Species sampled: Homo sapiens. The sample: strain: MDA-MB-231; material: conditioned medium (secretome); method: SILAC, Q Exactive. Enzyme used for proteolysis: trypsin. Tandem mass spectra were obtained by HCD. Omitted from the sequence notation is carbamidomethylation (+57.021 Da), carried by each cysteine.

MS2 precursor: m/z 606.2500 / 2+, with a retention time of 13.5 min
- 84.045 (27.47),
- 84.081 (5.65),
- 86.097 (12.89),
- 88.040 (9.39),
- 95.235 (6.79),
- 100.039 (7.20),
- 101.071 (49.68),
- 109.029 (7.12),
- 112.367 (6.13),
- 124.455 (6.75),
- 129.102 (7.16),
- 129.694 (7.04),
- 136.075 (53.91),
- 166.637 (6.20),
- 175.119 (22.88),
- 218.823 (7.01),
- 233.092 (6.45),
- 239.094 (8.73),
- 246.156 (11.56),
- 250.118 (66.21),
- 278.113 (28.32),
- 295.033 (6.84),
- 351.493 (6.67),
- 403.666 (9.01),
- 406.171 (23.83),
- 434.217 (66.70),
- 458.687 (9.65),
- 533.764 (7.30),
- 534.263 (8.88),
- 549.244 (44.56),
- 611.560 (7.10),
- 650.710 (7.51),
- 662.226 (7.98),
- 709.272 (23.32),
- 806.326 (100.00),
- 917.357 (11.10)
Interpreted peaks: 175.12 is y1; 246.16 is y2; 434.22 is y4; 549.24 is y5; 709.27 is y6; 806.33 is y7; 403.67 is y7(2+); 278.11 is b2; 406.17 is b3; 917.36 is y8-17; 250.12 is a2; 84.05 is immonium Q-17; 101.07 is immonium Q; 136.08 is immonium Y
Hits:
  NYQPCN[Deamidated]GMAR - firm, 99%
Calculated monoisotopic mass: 1210.4859 Da | Intensity explained: 76% | Cleavages seen: 7 of 9 | Stretches of unproven order: N1-Y2, G7-M8